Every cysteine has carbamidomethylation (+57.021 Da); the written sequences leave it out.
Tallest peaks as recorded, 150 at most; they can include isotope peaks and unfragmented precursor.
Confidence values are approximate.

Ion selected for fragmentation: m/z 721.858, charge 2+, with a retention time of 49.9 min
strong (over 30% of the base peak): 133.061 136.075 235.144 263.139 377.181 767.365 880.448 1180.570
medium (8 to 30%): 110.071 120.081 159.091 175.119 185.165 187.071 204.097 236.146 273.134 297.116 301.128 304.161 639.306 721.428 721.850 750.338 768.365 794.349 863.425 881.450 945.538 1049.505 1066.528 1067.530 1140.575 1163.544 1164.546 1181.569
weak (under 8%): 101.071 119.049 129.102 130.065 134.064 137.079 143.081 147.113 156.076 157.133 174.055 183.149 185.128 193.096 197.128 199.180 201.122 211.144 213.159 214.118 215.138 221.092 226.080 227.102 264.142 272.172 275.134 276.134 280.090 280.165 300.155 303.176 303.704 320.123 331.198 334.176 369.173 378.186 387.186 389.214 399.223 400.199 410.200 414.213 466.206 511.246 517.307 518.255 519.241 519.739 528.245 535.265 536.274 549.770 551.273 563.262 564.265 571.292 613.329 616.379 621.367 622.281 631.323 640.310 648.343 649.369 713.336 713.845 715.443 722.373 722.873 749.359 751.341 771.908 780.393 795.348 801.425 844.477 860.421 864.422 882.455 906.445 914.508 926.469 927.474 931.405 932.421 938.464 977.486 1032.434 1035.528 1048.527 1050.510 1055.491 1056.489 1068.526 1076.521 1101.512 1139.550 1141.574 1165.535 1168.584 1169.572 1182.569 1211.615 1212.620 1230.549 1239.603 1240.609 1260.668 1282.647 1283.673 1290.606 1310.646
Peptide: VIEGLHPMFDER
Confidence in the match: 0.65
Other candidates: -
Interpreted peaks:
120.081 immonium F
794.349 y6
304.161 y2
185.165 a2
110.071 immonium H
175.119 y1
213.159 b2
795.348 y6 isotope
649.369 b6
931.405 y7
466.206 y7++
713.336 precursor-NH3++
399.223 b4
1230.549 y10
1139.550 b10
1101.512 y9
621.367 a6

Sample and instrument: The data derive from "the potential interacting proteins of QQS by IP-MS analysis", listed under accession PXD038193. Sample source (organism): Arabidopsis thaliana. Recorded for this sample: material: anthers; time: flower stage 12-15; genotype: wild type; extract: anti-FLAG immunoprecipitation. Digestion protease: trypsin. Note that the data were acquired on LTQ with HCD fragmentation.